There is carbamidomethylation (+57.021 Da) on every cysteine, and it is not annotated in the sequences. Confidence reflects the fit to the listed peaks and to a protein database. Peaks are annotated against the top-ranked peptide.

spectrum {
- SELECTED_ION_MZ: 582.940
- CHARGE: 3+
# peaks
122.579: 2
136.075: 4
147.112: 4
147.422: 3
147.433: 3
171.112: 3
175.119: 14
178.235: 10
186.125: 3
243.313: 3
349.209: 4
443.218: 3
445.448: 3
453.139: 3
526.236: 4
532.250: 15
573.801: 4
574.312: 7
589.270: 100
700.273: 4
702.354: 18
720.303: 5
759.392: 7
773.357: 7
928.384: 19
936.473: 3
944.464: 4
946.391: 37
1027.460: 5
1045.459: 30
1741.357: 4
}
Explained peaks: 589.270 is y6 | 946.391 is b9 | 1045.459 is b10 | 928.384 is b9-H2O | 702.354 is y7 | 532.250 is y5 | 175.119 is y1 | 700.273 is b7-H2O | 136.075 is imm(Y) | 171.112 is IG internal
Putative IDs: {"EYGSHGSIDVIGGANDR": "probable"}
Mods: none
Monoisotopic mass: 1745.7969 Da

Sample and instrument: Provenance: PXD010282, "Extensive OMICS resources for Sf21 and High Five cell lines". Organisms in this study: Spodoptera frugiperda and Trichoplusia ni. Recorded for this sample: strain: High Five; material: cells; extract: tryptic peptides, high pH reversed-phase prefractionated; method: MaxQuant Andromeda peak list, HCD FTMS. Cleaved with trypsin. These are deconvoluted peaks, so an ion of higher charge, the precursor included, can appear at its 1+ m/z.